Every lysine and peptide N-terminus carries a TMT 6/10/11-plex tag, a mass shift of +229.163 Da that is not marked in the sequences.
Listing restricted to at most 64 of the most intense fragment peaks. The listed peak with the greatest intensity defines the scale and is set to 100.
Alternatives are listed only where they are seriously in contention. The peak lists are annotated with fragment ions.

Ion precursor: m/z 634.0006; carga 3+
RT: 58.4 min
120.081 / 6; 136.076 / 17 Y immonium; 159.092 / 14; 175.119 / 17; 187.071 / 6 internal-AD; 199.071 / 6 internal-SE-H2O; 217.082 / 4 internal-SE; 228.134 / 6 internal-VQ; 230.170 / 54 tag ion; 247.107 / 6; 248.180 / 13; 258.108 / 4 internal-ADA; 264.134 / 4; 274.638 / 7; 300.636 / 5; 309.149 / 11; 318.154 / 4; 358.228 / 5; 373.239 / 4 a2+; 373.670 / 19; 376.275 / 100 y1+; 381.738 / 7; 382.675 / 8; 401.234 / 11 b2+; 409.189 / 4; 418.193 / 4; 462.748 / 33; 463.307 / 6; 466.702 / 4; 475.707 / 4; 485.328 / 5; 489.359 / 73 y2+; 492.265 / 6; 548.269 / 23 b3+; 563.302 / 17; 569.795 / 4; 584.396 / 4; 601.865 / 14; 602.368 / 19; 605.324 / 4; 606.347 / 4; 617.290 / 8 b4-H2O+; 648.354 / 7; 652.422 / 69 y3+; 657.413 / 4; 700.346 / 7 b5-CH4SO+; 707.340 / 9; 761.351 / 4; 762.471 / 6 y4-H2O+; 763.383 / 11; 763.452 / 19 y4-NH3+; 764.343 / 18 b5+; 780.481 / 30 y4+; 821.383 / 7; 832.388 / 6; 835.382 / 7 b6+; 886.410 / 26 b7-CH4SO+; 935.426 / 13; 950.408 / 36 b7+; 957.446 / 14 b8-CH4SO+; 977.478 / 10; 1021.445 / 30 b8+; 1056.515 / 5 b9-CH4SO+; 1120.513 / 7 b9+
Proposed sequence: GNM[Oxidation]SEADAVQYIK (secure, 99%)
Calculated monoisotopic mass: 1898.9814 Da
Explained intensity: 64%
Bond coverage: 10 of 12
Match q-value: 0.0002
Residues whose order the peaks leave open: G1-N2, S4-E5

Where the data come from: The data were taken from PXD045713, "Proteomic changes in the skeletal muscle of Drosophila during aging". The origin of the sample is Drosophila melanogaster. The sample: run type: fraction series; strain: w1118; material: thorax (skeletal muscle), male; mixed conditions: age 1 week and 8 weeks; fraction: 12. The sample was digested using trypsin. These are HCD spectra acquired on Orbitrap Fusion.